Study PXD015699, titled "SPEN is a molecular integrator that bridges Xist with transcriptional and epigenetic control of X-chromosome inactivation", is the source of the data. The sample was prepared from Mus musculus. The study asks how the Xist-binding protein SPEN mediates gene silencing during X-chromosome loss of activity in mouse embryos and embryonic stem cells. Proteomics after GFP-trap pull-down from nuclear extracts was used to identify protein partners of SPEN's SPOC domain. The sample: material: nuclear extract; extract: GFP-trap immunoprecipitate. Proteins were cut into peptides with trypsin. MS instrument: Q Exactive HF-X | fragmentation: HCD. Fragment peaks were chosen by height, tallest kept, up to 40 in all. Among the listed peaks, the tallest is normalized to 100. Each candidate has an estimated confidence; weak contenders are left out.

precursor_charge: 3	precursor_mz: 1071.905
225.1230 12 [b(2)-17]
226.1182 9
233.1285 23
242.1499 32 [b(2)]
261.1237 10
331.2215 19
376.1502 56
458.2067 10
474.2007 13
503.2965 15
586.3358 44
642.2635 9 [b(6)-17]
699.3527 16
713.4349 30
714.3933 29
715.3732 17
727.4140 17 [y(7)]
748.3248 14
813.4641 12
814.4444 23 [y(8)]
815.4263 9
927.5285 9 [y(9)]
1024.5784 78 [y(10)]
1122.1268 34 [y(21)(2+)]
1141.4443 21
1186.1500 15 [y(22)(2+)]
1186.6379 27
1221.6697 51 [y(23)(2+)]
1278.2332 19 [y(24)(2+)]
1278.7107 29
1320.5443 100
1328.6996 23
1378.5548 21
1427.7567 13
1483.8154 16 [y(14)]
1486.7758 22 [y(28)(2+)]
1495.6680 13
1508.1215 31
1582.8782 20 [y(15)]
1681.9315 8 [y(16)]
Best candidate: LQSNSEIAQGILDYVVETTKPISPANQGIK
Est. probability: 0.90
Formula: C141H233N37O48
Monoisotopic mass: 3212.6929 Da
Explained intensity: 38%
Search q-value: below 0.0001
Protein match: Krev interaction trapped protein 1 (Krit1, Q6S5J6)
Position in protein: 58-87
Neutral mass: 3212.693 Da